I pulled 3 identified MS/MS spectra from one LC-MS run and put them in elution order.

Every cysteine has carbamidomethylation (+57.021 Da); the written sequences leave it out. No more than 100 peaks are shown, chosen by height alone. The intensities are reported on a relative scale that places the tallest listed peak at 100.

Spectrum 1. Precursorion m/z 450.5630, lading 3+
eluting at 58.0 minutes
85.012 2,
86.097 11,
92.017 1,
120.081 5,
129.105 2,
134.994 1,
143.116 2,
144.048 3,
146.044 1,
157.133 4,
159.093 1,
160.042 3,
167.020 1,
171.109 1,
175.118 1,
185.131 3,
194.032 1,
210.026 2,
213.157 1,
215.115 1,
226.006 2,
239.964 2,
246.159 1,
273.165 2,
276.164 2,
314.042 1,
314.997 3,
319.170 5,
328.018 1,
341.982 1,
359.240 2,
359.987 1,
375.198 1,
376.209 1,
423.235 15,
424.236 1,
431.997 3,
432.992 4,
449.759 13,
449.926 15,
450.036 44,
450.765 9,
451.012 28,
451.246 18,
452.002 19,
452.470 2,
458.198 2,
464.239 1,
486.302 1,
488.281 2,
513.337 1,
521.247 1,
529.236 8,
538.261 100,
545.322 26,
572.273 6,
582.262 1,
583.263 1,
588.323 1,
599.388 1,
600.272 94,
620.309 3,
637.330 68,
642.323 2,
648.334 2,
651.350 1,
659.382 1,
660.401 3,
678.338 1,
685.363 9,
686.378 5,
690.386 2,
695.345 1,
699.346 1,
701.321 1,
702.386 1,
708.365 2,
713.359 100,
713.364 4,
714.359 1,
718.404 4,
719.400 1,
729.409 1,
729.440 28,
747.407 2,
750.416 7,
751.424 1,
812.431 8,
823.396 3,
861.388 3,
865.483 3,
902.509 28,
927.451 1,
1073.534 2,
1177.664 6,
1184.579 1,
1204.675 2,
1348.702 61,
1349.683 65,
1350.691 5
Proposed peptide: ERGDAALVDFTR - 0.99
Assignments: 86.10 is immonium L/I; 120.08 is immonium F; 175.12 is y1; 276.16 is y2; 319.17 is y5²⁺; 423.24 is y3; 424.24 is y3 M+1; 458.20 is b4; 529.24 is b5; 538.26 is y4; 582.26 is b6-H2O; 600.27 is b6; 620.31 is y5-NH3; 637.33 is y5; 685.36 is a7; 695.35 is b7-H2O; 713.36 is b7; 714.36 is b7 M+1; 750.42 is y6; 751.42 is y6 M+1; 812.43 is b8; 927.45 is b9; 1349.68 is precursor; 1350.69 is precursor M+1

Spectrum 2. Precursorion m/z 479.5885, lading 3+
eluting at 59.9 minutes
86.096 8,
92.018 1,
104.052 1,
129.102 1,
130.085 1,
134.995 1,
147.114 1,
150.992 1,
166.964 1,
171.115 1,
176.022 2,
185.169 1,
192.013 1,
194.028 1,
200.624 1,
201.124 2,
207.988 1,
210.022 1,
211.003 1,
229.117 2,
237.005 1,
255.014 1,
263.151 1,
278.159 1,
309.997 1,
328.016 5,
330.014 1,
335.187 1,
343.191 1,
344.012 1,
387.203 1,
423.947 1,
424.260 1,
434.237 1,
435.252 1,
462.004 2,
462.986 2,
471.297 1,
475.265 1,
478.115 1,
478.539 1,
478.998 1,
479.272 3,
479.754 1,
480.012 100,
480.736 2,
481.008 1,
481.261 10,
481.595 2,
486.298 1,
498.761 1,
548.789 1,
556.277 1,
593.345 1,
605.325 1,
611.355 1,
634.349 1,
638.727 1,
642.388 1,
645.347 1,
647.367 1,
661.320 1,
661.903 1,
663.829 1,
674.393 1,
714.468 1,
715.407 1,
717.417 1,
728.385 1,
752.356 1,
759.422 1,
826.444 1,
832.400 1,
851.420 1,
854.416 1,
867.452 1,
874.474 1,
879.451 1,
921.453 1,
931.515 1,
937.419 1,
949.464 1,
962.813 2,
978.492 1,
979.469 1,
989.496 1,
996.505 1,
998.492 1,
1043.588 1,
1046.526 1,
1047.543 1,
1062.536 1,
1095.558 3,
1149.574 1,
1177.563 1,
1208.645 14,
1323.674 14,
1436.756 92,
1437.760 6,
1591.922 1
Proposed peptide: LDIVENRYVGMK - 0.90
Assignments: 86.10 is immonium L/I; 104.05 is immonium M; 129.10 is y1-H2O; 130.09 is y1-NH3; 147.11 is y1; 201.12 is a2; 229.12 is b2; 278.16 is y2; 434.24 is y4; 867.45 is y7; 978.49 is y8-H2O; 979.47 is y8-NH3; 996.51 is y8; 1095.56 is y9; 1208.65 is y10; 1323.67 is y11; 1436.76 is precursor; 1437.76 is precursor M+1

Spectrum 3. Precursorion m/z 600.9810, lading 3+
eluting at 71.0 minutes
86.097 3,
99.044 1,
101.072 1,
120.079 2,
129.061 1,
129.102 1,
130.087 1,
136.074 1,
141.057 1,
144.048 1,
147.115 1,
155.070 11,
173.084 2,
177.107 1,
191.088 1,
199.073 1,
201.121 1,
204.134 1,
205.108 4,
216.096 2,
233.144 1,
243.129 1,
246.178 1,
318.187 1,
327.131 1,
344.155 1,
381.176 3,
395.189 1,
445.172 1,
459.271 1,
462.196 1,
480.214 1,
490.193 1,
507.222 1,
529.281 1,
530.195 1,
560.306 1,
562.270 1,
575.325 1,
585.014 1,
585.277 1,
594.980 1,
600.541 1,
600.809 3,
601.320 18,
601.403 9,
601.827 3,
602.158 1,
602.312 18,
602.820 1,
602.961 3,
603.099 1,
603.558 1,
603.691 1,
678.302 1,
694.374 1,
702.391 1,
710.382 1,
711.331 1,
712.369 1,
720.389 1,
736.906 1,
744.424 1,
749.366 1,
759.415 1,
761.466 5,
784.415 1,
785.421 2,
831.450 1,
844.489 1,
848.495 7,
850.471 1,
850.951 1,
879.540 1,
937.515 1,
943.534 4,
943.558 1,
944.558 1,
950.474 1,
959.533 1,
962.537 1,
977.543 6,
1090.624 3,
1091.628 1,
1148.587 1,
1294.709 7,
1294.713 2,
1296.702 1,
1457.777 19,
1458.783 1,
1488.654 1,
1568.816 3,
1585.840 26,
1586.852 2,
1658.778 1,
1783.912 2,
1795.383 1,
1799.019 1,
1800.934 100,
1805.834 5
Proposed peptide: TNQYGFLESPYRVVK - 0.99
Assignments: 86.10 is immonium L/I; 101.07 is immonium Q; 120.08 is immonium F; 129.10 is y1-H2O; 130.09 is y1-NH3; 136.07 is immonium Y; 147.12 is y1; 199.07 is b2-NH3; 216.10 is b2; 246.18 is y2; 327.13 is b3-NH3; 344.16 is b3; 490.19 is b4-NH3; 507.22 is b4; 529.28 is y13³⁺; 594.98 is precursor-H2O³⁺; 720.39 is y12-H2O²⁺; 761.47 is y6; 784.42 is y13-H2O²⁺; 848.50 is y7; 959.53 is y8-H2O; 977.54 is y8; 1090.62 is y9; 1091.63 is y9 M+1; 1294.71 is y11; 1457.78 is y12; 1458.78 is y12 M+1; 1568.82 is y13-NH3; 1585.84 is y13; 1586.85 is y13 M+1; 1800.93 is precursor

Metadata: The sample derives from Pseudomonas fluorescens. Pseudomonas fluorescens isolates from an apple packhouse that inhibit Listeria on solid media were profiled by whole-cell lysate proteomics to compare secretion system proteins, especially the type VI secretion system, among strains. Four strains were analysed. Conditions of this sample: material: cells; medium: BHI broth; time: 24 h growth; extract: whole-cell lysate, tryptic digest. The enzyme used for digestion was trypsin. What were the spectra measured on? TripleTOF 6600.